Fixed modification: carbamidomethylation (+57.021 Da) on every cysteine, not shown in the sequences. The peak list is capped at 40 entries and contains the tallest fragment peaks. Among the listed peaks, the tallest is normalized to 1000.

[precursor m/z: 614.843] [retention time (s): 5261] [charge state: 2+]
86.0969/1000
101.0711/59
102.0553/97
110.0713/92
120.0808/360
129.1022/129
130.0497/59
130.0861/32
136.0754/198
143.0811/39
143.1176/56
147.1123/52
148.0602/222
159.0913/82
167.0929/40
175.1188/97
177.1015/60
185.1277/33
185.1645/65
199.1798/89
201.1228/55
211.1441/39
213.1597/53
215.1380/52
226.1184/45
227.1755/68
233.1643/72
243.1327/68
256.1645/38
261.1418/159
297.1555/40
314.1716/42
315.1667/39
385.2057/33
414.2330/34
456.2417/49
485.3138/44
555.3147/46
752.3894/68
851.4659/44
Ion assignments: 148.0602 is y1 +E; 261.1418 is y2 +L; 143.0811 is b2 +AA; 256.1645 is b3 +L; 385.2057 is b4 +E; 456.2417 is b5 +A; 555.3147 is b6 +V; 130.0497 is y1-H2O; 243.1327 is y2-H2O; 752.3894 is b9-H2O; 851.4659 is b10-H2O; 185.1277 is int(AL); 185.1645 is int(VL-CO); 201.1228 is int(TV); 213.1597 is int(VL); 314.1716 is int(ALE); 315.1667 is int(VGGT); 86.0969 is immonium L/I; 102.0553 is immonium E
Possible identities:
  AALEAVGGTVVLE (confident, 99%)
Chemical formula: C54H93N13O19
Theoretical neutral mass: 1227.6711 Da
Matched intensity: 56%
Backbone bonds with an ion: 7 of 12
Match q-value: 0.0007
From protein: Large ribosomal subunit protein bL12m (MRPL12, P52815)
Protein positions: 186-198
Protein's organism: Homo sapiens

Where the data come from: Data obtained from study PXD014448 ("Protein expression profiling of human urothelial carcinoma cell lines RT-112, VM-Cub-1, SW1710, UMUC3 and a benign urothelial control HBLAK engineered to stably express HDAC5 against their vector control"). Derived from Homo sapiens. The sample: strain: UM-UC-3; material: cultured cells; genotype: empty vector control; health: urothelial carcinoma; medium: DMEM GlutaMAX with 10% fetal calf serum. The protein sample was treated with trypsin for digestion. Tandem mass spectra were obtained on Q Exactive by means of HCD fragmentation.